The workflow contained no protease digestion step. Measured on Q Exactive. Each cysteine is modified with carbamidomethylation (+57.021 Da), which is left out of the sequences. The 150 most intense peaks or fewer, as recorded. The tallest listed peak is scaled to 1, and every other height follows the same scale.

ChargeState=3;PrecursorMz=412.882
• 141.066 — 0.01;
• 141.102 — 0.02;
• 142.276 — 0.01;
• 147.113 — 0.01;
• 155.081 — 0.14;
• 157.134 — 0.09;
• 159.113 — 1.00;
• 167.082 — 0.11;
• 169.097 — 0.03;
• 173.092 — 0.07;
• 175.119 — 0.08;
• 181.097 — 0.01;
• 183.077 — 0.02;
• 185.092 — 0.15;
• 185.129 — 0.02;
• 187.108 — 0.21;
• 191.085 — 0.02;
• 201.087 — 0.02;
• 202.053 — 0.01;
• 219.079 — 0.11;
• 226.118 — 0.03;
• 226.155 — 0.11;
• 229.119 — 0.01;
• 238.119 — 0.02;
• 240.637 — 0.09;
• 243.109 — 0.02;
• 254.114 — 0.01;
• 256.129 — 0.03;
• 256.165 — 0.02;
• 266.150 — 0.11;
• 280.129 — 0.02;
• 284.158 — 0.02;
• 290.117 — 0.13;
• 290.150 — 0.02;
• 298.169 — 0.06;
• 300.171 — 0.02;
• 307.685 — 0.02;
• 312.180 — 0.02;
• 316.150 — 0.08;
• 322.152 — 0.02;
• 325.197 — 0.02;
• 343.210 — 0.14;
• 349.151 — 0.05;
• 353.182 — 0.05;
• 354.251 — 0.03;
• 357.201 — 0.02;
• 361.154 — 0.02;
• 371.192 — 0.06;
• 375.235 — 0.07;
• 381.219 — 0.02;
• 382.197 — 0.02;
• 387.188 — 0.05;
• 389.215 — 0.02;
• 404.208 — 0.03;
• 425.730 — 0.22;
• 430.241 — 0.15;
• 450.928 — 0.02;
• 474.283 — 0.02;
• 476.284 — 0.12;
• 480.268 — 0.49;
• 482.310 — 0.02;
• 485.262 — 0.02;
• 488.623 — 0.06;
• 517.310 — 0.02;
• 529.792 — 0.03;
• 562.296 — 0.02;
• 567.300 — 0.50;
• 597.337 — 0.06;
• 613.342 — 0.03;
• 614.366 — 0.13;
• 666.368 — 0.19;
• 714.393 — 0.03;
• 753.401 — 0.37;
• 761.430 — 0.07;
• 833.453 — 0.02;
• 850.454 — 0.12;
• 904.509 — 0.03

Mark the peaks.
y2 +RH = 312.180; y4 +PA = 480.268; y4^2 = 240.637; y5 +S = 567.300; y6 +V = 666.368; y7 +S = 753.401; y8 +P = 850.454; y8^2 = 425.730; b2 +SV = 187.108; b3 +E = 316.150; b4 +A = 387.188; b2-18 = 169.097; a2 = 159.113; internal-PS-18 = 167.082; internal-EA-28 = 173.092; internal-EA-18 = 183.077; internal-PS = 185.092; internal-EA = 201.087; internal-VE = 229.119; internal-APS-18 = 238.119; internal-APS = 256.129; internal-PSV-18 = 266.150; internal-PSV = 284.158; internal-PAR = 325.197; internal-PSVS = 371.192

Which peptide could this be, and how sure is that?
SVEAPSVSPARH - 0.99

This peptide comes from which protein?
Low-density lipoprotein receptor-related protein 12 (Lrp12, Q8BUJ9, Mus musculus), residues 712 to 723.

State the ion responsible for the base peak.
That's a2 at m/z 159.113, in other words the first 2 residues (SV), charge 1+, minus CO.

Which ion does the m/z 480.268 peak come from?
The ion at m/z 480.268 is y4, corresponding to the last 4 residues (PARH), charge 1+.

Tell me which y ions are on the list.
y2, y4, y5, y6, y7 and y8.